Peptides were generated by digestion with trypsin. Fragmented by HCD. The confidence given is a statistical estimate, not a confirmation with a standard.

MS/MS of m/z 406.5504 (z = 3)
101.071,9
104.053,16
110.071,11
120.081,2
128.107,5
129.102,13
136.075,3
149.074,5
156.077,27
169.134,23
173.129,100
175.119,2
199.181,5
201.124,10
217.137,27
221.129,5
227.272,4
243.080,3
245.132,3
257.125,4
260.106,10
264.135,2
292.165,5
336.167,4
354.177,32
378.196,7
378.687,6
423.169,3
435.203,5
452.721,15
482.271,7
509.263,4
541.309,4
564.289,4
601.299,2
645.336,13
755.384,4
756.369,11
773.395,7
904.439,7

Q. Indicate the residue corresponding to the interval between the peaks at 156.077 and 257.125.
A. Peak-to-peak difference 101.048; matches threonine (T), residue mass 101.048.

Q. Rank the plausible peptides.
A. SLIMQYKPTH
Match probability: 99%

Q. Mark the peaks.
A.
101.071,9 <imm(Q)>
104.053,16 <imm(M)>
110.071,11 <imm(H)>
120.081,2 <unassigned>
128.107,5 <unassigned>
129.102,13 <unassigned>
136.075,3 <imm(Y)>
149.074,5 <unassigned>
156.077,27 <y1>
169.134,23 <unassigned>
173.129,100 <a2>
175.119,2 <unassigned>
199.181,5 <unassigned>
201.124,10 <b2>
217.137,27 <internal IM-CO>
221.129,5 <unassigned>
227.272,4 <unassigned>
243.080,3 <unassigned>
245.132,3 <internal IM>
257.125,4 <y2>
260.106,10 <internal MQ>
264.135,2 <unassigned>
292.165,5 <internal YK>
336.167,4 <y3-H2O>
354.177,32 <y3>
378.196,7 <y6-H2O 2+>
378.687,6 <y6-NH3 2+>
423.169,3 <internal MQY>
435.203,5 <unassigned>
452.721,15 <y7 2+>
482.271,7 <y4>
509.263,4 <y8 2+>
541.309,4 <unassigned>
564.289,4 <unassigned>
601.299,2 <unassigned>
645.336,13 <y5>
755.384,4 <y6-H2O>
756.369,11 <y6-NH3>
773.395,7 <y6>
904.439,7 <y7>